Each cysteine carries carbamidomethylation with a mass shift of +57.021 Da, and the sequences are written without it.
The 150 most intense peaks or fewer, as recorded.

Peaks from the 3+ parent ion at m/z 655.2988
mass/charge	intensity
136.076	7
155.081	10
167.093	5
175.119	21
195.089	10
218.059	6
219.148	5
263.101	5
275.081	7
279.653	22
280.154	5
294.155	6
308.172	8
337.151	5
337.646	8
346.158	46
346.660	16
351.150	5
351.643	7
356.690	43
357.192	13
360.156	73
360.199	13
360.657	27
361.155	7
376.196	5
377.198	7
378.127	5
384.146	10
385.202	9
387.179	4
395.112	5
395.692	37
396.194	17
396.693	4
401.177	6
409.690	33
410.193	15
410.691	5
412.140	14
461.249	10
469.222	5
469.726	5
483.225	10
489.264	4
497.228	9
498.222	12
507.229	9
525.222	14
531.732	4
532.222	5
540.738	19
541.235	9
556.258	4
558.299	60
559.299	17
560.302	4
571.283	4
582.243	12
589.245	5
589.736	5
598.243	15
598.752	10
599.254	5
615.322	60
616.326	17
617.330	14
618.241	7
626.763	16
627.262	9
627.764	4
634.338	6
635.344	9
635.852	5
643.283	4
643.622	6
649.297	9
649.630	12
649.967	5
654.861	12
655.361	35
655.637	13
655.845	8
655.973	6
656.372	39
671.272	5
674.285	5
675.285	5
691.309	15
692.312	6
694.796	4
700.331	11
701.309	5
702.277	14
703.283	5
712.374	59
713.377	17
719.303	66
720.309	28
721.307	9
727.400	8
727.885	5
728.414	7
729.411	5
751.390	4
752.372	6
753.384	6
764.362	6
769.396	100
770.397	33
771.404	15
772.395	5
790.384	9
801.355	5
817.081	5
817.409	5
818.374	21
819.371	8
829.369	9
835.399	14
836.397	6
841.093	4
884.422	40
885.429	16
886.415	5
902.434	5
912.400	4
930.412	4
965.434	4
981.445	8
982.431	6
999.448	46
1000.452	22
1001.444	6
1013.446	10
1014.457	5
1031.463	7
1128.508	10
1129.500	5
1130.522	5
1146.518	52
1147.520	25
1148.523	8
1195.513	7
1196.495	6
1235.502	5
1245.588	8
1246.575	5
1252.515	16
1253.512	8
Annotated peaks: 769.396: y(8) | 360.156: b(7)++ | 719.303: b(7) | 615.322: y(6) | 558.299: y(5) | 712.374: y(7) | 1146.518: y(11) | 999.448: y(10) | 356.690: y(7)++ | 884.422: y(9) | 770.397: y(8) isotope | 409.690: b(8)++ | 720.309: b(7) isotope | 360.657: b(7)++ isotope | 1147.520: y(11) isotope | 1000.452: y(10) isotope | 279.653: y(5)++ | 818.374: b(8) | 175.119: y(1) | 540.738: b(10)++ | 559.299: y(5) isotope | 616.326: y(6) isotope | 713.377: y(7) isotope | 626.763: b(12)++ | 1252.515: b(12) | 885.429: y(9) isotope | 691.309: a(7) | 771.404: y(8) 2nd isotope | 410.193: b(8)++ isotope | 525.222: b(5) | 412.140: b(4) | 360.199: y(3) | 357.192: y(7)++ isotope | 649.630: p-NH3+++ | 582.243: b(6) | 461.249: y(4) | 483.225: b(9)++ | 1128.508: y(11)-H2O | 384.146: a(4) | 155.081: GP internal | 195.089: GH internal | 541.235: b(10)++ isotope | 721.307: b(7) 2nd isotope | 627.262: b(12)++ isotope | 497.228: a(5) | 649.297: p-H2O+++ | 385.202: y(8)++ | 1245.588: y(12) | 981.445: y(10)-H2O | 308.172: GHL internal | 1148.523: y(11) 2nd isotope | 1253.512: b(12) isotope | 819.371: b(8) isotope | 361.155: b(7)++ 2nd isotope | 275.081: b(3) | 982.431: y(10)-NH3 | 218.059: b(2) | 294.155: GHV internal | 752.372: y(8)-NH3 | 692.312: a(7) isotope | 649.967: p-NH3+++ isotope | 675.285: b(13)++ | 378.127: FDD internal | 902.434: y(18)++ | 351.150: b(7)-H2O++ | 376.196: y(8)-H2O++ | 589.245: b(11)-H2O++ | 167.093: GH-CO internal | 263.101: FD internal | 410.691: b(8)++ 2nd isotope | 280.154: y(5)++ isotope | 965.434: b(9) | 694.796: b(14)-H2O++ | 531.732: b(10)-H2O++ | 627.764: b(12)++ 2nd isotope | 751.390: y(8)-H2O
Peptide: CGGHLGHVFDDGPGPTGQR
Chance of being right: 99%
Modifications: only the fixed ones
Theoretical neutral mass: 1962.8755 Da
Precursor error: -0.5 ppm
Matched intensity: 68%
Bond coverage: 17 of 18
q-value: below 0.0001
Source protein: Peptide methionine sulfoxide reductase MsrB (msrB, Q0RJ96)
Location: 115-133
Neutral mass: 1962.875 Da
Probable second peptide in the scan: RVADEEETTVAM(+15.99)GAAAAEK, 3+, precursor 655.65. Ions: 489.264: y(5) | 560.302: y(6) | 571.283: b(5) | 764.362: y(8) | 829.369: b(7) | 835.399: y(9) | 930.412: b(8) | 1031.463: b(9)

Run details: The sample originates from Frankia alni ACN14a. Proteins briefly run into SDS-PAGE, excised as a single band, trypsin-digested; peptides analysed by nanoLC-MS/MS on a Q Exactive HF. The protein sample was treated with trypsin for digestion.